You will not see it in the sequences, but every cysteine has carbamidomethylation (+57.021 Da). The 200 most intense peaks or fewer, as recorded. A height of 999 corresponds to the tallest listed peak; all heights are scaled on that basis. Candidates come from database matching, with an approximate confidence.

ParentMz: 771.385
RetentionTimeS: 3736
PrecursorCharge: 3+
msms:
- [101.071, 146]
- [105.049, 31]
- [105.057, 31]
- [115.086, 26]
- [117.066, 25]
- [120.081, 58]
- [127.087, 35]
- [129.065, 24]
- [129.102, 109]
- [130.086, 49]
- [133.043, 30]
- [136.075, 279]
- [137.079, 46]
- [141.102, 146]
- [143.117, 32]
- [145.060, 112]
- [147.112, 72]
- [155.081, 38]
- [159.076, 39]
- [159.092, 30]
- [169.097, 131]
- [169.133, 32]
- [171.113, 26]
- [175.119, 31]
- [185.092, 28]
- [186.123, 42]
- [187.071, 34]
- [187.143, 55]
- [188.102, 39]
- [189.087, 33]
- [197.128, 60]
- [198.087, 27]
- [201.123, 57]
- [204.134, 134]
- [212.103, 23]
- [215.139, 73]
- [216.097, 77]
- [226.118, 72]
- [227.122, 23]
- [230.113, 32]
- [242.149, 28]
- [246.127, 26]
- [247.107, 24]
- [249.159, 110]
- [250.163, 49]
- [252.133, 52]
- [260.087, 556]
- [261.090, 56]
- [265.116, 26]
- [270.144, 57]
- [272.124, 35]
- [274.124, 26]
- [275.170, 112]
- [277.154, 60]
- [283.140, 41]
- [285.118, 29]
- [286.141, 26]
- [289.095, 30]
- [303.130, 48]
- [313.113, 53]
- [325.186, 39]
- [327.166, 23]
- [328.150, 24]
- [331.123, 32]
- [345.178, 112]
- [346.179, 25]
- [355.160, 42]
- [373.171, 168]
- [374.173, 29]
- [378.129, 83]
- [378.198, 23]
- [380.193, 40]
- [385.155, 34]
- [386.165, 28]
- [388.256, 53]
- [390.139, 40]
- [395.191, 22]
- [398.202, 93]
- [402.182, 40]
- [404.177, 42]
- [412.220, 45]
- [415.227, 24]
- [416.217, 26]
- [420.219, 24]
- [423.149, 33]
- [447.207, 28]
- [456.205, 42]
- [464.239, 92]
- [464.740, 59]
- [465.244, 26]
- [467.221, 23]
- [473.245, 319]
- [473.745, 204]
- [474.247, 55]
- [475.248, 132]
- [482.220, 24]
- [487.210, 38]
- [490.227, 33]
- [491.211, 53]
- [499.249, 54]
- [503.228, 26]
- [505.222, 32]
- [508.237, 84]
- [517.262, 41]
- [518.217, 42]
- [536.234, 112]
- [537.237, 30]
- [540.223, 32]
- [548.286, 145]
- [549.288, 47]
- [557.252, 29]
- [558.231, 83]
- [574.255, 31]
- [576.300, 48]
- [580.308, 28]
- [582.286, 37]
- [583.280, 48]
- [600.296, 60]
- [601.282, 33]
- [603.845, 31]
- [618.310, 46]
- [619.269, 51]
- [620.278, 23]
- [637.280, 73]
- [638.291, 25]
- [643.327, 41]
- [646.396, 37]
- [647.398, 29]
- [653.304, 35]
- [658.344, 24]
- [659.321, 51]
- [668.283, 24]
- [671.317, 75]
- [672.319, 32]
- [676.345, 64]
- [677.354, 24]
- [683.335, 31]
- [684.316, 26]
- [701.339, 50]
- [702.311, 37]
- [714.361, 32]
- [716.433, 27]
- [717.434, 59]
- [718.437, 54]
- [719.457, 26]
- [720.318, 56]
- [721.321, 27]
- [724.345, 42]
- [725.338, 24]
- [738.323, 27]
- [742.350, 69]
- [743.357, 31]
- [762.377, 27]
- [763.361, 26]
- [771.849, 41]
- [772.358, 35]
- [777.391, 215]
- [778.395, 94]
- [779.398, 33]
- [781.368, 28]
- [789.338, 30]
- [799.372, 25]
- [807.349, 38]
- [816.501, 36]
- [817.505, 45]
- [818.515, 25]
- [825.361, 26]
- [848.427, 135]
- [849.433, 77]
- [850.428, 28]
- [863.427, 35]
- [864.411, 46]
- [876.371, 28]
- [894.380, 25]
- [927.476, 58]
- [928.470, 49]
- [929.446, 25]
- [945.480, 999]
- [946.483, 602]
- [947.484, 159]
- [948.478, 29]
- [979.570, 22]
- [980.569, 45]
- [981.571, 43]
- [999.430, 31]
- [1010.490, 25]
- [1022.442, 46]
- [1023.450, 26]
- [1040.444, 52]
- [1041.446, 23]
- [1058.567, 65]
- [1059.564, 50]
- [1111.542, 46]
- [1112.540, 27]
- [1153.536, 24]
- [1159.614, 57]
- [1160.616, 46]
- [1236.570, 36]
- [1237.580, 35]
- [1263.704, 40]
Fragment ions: 101.071 imm. Q; 117.066 a2; 129.065 internal-AG; 129.102 y1-H2O; 130.086 y1-NH3; 133.043 imm. C(cam); 136.075 imm. Y; 137.079 imm. Y iso1; 141.102 internal-PA-CO; 145.060 b2; 147.112 y1; 169.097 internal-PA; 186.123 y2-H2O; 187.143 internal-LT-CO; 188.102 internal-SQ-CO; 189.087 internal-TS; 197.128 internal-LT-H2O; 198.087 internal-SQ-H2O; 204.134 y2; 212.103 internal-TQ-H2O; 215.139 internal-LT; 216.097 internal-SQ; 230.113 internal-TQ; 242.149 internal-QL; 246.127 internal-CL-CO; 247.107 internal-YT-H2O; 249.159 internal-LY-CO; 252.133 internal-PAT-H2O; 260.087 b3; 261.090 b3 iso1; 265.116 internal-YT; 270.144 internal-PAT; 274.124 internal-CL; 275.170 y3; 277.154 internal-LY; 285.118 internal-SSQ-H2O; 286.141 internal-GDL; 289.095 internal-QC; 303.130 internal-SSQ; 345.178 a4; 346.179 a4 iso1; 355.160 b4-H2O; 373.171 b4; 374.173 b4 iso1; 380.193 y7-H2O^2; 388.256 y4; 398.202 internal-PATQ; 402.182 internal-QCL; 404.177 internal-TSSQ; 464.239 y9-H2O^2; 464.740 y9-H2O^2 iso1; 465.244 y9-H2O^2 iso2; 473.245 y9^2; 473.745 y9^2 iso1; 474.247 y9^2 iso2; 503.228 internal-TQCL; 508.237 a5; 536.234 b5; 537.237 b5 iso1; 548.286 y5; 549.288 y5 iso1; 558.231 internal-PATQC; 580.308 y11^2; 619.269 b6-H2O; 620.278 b6-H2O iso1; 637.280 b6; 659.321 y6-NH3; 671.317 internal-PATQCL; 672.319 internal-PATQCL iso1; 676.345 y6; 677.354 y6 iso1; 720.318 b7-H2O; 721.321 b7-H2O iso1; 738.323 b7; 777.391 y7; 778.395 y7 iso1; 779.398 y7 iso2; 807.349 b8-H2O; 825.361 b8; 848.427 y8; 849.433 y8 iso1; 894.380 b9-H2O; 927.476 y9-H2O; 945.480 y9; 946.483 y9 iso1; 947.484 y9 iso2; 1022.442 b10-H2O; 1023.450 b10-H2O iso1; 1040.444 b10; 1041.446 b10 iso1; 1058.567 y10; 1059.564 y10 iso1; 1153.536 b11; 1159.614 y11; 1160.616 y11 iso1; 1236.570 b12-H2O; 1237.580 b12-H2O iso1
ID: SGDLYTTSSQLTLPATQCLAGK, high, 99%
Matched intensity: 69% | From protein: Immunoglobulin heavy constant alpha 1 (IGHA1, P01876) | Position in protein: 60-81 | Peptide ends: one end was not made by the enzyme

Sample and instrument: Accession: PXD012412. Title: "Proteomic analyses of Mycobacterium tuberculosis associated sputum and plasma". Organisms in this study: Mycobacterium tuberculosis and Homo sapiens. Sample conditions: extract: FASP tryptic digest. Protease used: trypsin. Acquisition details: instrument Q Exactive, fragmentation HCD.